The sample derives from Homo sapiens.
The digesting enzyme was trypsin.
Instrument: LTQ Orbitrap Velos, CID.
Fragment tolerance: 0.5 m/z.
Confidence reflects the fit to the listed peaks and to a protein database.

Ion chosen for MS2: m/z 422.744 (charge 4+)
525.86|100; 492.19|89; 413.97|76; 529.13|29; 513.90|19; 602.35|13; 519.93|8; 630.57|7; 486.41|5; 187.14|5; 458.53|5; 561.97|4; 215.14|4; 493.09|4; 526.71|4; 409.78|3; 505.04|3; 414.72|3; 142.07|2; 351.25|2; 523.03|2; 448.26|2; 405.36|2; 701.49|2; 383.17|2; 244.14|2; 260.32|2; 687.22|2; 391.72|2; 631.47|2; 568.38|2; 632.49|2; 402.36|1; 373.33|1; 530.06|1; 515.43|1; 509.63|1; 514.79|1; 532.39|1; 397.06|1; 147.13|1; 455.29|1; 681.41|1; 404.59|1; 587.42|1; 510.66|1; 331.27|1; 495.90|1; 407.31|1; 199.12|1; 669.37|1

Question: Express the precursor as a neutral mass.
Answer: 1686.947 Da, calculated as (m/z − 1.00728) × 4.

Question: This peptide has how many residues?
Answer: Residues: 15.

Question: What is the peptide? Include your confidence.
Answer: ITTLHNLLLHQEGAK, 0.99

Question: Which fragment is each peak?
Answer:
| m/z | ion |
|---|---|
| 505.04 | y9^2 |
| 561.97 | y10^2 +N |
| 630.57 | y11^2 +H |
| 458.53 | y12^3 +L |
| 492.19 | y13^3 +T |
| 525.86 | y14^3 +T |
| 215.14 | b2 +IT |
| 187.14 | a2 |

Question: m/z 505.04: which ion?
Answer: The peak at m/z 505.04 is the ion y9^2, which here means the last 9 residues (LLLHQEGAK), charge 2+.

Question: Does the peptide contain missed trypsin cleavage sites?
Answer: Zero missed sites.